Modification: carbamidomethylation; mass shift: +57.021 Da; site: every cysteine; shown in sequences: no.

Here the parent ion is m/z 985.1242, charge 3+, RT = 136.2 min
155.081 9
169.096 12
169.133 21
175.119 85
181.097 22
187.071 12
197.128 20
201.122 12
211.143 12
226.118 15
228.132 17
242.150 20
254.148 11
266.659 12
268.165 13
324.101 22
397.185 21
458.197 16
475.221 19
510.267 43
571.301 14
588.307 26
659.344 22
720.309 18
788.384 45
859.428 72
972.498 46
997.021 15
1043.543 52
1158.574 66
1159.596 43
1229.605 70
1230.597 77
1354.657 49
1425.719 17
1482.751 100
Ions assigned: 175.119 [y1 +R], 181.097 [y3++ +AD], 475.221 [y4 +N], 588.307 [y5 +L], 659.344 [y6 +A], 788.384 [y7 +E], 859.428 [y8 +A], 972.498 [y9 +L], 1043.543 [y10 +A], 1158.574 [y11 +D], 1229.605 [y12 +A], 1425.719 [y14 +PV], 1482.751 [y15 +G], 324.101 [b2 +YC], 458.197 [y4-NH3], 155.081 [int GP], 169.133 [int PV-CO], 187.071 [int AD], 197.128 [int PV], 226.118 [int PQ], 228.132 [int NI], 254.148 [int GPV], 268.165 [int IGP], 510.267 [int PQGNI]
Candidate sequences:
1. YCSTFDSTPQGNIGPVADALAEALNADR	99%
Molecular formula: C125H193N35O46S | Precursor mass error: -1.8 ppm | Share of listed intensity explained: 73% | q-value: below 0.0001 | Taxon: Ruegeria pomeroyi | Neutral mass: 2952.351 Da

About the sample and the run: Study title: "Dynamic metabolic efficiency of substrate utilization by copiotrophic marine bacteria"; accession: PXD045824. The study covers Alteromonas macleodii and Ruegeria pomeroyi DSS-3. Protease used: trypsin. The mass spectrometer was Orbitrap Fusion.